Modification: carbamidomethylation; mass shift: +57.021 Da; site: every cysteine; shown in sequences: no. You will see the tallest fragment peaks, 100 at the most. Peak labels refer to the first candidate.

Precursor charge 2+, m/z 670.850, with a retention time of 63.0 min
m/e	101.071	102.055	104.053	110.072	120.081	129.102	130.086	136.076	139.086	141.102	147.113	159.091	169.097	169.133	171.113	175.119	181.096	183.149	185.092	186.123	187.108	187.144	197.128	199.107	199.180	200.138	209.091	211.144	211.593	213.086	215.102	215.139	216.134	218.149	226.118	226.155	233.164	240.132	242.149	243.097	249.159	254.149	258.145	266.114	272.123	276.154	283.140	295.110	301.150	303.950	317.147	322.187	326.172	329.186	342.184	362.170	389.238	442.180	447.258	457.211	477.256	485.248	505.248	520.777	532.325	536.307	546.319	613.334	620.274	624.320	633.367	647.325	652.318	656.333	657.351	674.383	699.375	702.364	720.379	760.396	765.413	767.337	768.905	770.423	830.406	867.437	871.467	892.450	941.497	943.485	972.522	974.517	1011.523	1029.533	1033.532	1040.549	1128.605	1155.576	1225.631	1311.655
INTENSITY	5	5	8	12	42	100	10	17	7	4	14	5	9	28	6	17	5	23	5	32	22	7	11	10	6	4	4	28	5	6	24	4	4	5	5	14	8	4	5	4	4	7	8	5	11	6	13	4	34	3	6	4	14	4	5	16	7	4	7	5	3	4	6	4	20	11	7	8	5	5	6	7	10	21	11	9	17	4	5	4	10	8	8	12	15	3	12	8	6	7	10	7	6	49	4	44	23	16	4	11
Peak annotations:
129.10,y1-H2O
1040.55,y8
120.08,imm. F
301.15,b3
186.12,b2
136.08,imm. Y
699.38,y5
1155.58,y9
830.41,y6
147.11,y1
326.17,DPL internal
283.14,b3-H2O
536.31,y4
652.32,PLMYF internal
130.09,y1-NH3
169.10,b2-NH3
258.15,y2-H2O
104.05,imm. M
389.24,y3
943.49,y7
276.15,y2
505.25,PLMY internal
457.21,DPLM internal
342.18,PLM internal
624.32,b6-H2O
102.06,imm. E
520.78,y8 2+
442.18,MYF internal
Leading candidate: GKDPLMYFIEK
Confidence: 0.99
Runners-up: none in contention
Formula: C63H97N13O17S
Cleavages seen: 9 of 10
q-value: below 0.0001
Measured neutral mass: 1339.685 Da
Order not shown by the fragments: G1-K2
Probable second peptide in the scan: SKTIYTAPLDMIQVTQAK (3+, m/z 670.03): b2 216.13, y2 218.15, y4 447.26, y6 674.38, b7 765.41, y9 1033.53

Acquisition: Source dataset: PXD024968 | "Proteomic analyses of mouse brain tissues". The biological source of the sample is Mus musculus. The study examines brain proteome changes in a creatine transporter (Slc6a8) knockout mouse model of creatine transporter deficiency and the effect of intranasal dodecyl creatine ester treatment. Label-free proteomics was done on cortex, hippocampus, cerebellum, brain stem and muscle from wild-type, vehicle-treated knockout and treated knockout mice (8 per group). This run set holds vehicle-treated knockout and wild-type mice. Peptides were generated by digestion with trypsin. These are HCD spectra acquired on Q Exactive HF.